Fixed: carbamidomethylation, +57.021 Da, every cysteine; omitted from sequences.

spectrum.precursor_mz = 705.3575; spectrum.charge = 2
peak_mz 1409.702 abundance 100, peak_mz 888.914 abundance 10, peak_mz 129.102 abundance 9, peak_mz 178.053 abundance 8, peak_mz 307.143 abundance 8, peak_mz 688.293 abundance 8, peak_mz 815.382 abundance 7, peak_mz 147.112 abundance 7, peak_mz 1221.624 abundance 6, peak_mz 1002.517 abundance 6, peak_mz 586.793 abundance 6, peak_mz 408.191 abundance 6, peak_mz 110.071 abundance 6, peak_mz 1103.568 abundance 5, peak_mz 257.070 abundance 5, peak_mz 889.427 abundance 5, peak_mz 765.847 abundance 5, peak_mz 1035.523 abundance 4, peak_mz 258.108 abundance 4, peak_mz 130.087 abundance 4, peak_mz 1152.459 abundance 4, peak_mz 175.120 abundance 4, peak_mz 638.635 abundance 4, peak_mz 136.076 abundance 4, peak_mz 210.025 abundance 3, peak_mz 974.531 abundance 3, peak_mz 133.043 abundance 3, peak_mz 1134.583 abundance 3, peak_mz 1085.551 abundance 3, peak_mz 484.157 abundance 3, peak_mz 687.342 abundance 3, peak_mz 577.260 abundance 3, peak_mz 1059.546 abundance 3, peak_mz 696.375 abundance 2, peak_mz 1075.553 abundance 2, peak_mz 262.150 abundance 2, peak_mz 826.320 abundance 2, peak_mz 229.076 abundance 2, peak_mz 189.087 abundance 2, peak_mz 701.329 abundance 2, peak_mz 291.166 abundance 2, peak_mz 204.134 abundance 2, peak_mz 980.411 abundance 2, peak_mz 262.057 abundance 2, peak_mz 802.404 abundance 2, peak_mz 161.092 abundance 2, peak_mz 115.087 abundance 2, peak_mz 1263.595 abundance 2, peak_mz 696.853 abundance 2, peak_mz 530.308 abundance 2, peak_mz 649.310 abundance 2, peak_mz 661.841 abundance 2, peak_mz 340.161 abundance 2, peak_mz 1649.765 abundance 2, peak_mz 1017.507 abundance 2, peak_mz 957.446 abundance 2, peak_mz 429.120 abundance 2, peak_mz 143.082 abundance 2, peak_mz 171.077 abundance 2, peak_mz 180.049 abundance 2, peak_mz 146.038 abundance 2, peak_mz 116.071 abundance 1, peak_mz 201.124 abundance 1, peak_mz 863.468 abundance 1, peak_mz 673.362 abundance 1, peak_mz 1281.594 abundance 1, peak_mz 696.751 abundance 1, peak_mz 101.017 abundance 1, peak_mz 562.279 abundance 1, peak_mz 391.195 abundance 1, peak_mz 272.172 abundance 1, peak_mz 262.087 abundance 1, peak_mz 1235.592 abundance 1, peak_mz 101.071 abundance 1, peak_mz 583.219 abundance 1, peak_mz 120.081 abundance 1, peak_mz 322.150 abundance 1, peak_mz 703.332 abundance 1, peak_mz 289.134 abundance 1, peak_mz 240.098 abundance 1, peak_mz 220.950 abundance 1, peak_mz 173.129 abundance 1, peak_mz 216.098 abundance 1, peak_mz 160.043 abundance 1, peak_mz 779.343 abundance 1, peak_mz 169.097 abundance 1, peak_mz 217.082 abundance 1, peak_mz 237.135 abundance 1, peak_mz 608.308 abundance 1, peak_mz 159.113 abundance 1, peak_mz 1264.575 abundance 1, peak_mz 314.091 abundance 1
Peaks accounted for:
- y1, 147.112
- y2, 307.143
- y3, 408.191
- y5, 608.308
- y7, 863.468
- y9, 1035.523
- y10, 1134.583
- y11, 1221.624
- y12^2+, 661.841
- b2, 189.087
- b7, 703.332
- b8, 802.404
- b9, 889.427
- b10, 1002.517
- b11, 1103.568
- b12, 1263.595
- y1-H2O, 129.102
- y1-NH3, 130.087
- y2-H2O, 289.134
- y9-H2O, 1017.507
- b2-H2O, 171.077
- b3-H2O, 258.108
- b11-H2O, 1085.551
- a2, 161.092
- parent, 1409.702
- imm. C(cam), 133.043
Likeliest peptide: STSVGDRVSITCK [high]
Modifications: only the fixed ones
Elemental formula: C56H100N18O22S
Calculated mass: 1408.6980 Da
Mass error: +1.7 ppm
Matched intensity: 54%
Precursor neutral mass: 1408.700 Da
Cleavage: one end was not made by the enzyme
Stretches of unproven order: G5-D6

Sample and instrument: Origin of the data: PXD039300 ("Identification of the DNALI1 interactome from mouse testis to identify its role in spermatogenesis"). The sample material stems from Mus musculus. Sample conditions: material: testis; genotype: wild type; treatment: anti-DNALI1 immunoprecipitation; extract: anti-DNALI1 immunoprecipitate; method: Orbitrap Fusion HCD DDA. The protein sample was treated with trypsin for digestion. Charge deconvolution was applied to those fragments whose charge was readable.